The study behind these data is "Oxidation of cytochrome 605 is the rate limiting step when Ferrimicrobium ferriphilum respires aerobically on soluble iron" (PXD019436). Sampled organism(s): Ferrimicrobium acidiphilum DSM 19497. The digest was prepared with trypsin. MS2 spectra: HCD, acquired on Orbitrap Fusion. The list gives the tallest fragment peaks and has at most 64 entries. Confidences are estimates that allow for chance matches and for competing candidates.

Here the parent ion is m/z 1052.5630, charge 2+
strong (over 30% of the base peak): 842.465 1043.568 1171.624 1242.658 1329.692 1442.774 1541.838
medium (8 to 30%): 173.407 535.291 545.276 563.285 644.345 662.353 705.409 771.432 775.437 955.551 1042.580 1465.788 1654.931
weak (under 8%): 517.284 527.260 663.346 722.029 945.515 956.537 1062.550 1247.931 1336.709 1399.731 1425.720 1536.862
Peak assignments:
m/z 705.409: y6
m/z 842.465: y7
m/z 955.551: y8
m/z 1042.580: y9
m/z 1171.624: y10
m/z 1242.658: y11
m/z 1329.692: y12
m/z 1442.774: y13
m/z 1541.838: y14
m/z 771.432: y14^2
m/z 1654.931: y15
m/z 563.285: b6
m/z 662.353: b7
m/z 775.437: b8
m/z 1062.550: b11
m/z 1399.731: b14
m/z 545.276: b6-H2O
m/z 644.345: b7-H2O
m/z 535.291: a6
m/z 1043.568: p-H2O^2
First choice: AGSSFLVLSAESLHNFGVLR (near certain, 99%)
PTMs: none
Precursor mass error: +0.1 ppm
Matched intensity: 85%
Cleavages seen: 10 of 19
Protein match: Ycf48-like protein (FEAC_23920, A0A0D8FUA9)
Organism: Ferrimicrobium acidiphilum
Residues the ladder does not order: A1-F5, N15-R20